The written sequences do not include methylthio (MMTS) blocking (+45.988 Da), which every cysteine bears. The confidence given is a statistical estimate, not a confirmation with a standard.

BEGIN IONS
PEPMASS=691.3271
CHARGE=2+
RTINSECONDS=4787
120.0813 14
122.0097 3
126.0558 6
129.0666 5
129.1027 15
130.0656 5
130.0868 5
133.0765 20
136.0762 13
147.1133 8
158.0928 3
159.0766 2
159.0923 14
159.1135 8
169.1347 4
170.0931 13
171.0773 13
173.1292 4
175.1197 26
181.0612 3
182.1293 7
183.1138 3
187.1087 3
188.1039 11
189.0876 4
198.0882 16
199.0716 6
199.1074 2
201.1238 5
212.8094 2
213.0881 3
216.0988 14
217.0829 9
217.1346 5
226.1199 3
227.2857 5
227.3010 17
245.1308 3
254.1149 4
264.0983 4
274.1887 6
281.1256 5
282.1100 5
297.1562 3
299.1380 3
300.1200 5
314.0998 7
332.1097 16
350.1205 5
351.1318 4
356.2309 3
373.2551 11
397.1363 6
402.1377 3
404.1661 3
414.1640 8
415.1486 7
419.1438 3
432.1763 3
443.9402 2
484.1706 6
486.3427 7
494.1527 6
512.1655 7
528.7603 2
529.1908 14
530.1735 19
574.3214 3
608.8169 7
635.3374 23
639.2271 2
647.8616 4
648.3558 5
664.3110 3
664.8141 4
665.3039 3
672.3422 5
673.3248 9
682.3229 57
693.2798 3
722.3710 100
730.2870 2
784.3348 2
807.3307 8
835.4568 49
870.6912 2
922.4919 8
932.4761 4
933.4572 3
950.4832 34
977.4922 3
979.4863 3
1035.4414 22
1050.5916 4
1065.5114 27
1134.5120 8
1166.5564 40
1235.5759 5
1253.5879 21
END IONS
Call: QSTDDISCIVVR, very strong
Modified residues: only the fixed ones; Molecular formula: C55H96N16O21S2; Calculated mass: 1380.6377 Da; Mass error: +1.4 ppm; Matched intensity: 63%; Bond coverage: 11 of 11; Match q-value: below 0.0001; Measured neutral mass: 1380.640 Da
Peaks accounted for: 175.1197 (y1); 274.1887 (y2); 373.2551 (y3); 486.3427 (y4); 635.3374 (y5); 722.3710 (y6); 835.4568 (y7); 950.4832 (y8); 1065.5114 (y9); 1166.5564 (y10); 1253.5879 (y11); 216.0988 (b2); 432.1763 (b4); 158.0928 (y1-NH3); 356.2309 (y3-NH3); 932.4761 (y8-H2O); 933.4572 (y8-NH3); 1235.5759 (y11-H2O); 198.0882 (b2-H2O); 199.0716 (b2-NH3); 299.1380 (b3-H2O); 300.1200 (b3-NH3); 414.1640 (b4-H2O); 415.1486 (b4-NH3); 529.1908 (b5-H2O); 530.1735 (b5-NH3); 730.2870 (b7-NH3); 188.1039 (a2); 682.3229 (precursor-H2O(2+)); 171.0773 (ST-H2O internal); 173.1292 (IS-CO internal); 183.1138 (IS-H2O internal); 189.0876 (ST internal); 201.1238 (IS internal); 217.0829 (TD internal); 314.0998 (TDD-H2O internal); 332.1097 (TDD internal); 350.1205 (ISC internal); 419.1438 (STDD internal)

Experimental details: Sample species: Arabidopsis thaliana. Recorded for this sample: strain: Col-0; material: seedlings, 7-day-old; extract: streptavidin pull-down of biotinylated proteins, on-bead trypsin digest. Enzyme used for proteolysis: trypsin. Instrument = Orbitrap Exploris 480; fragmentation = HCD.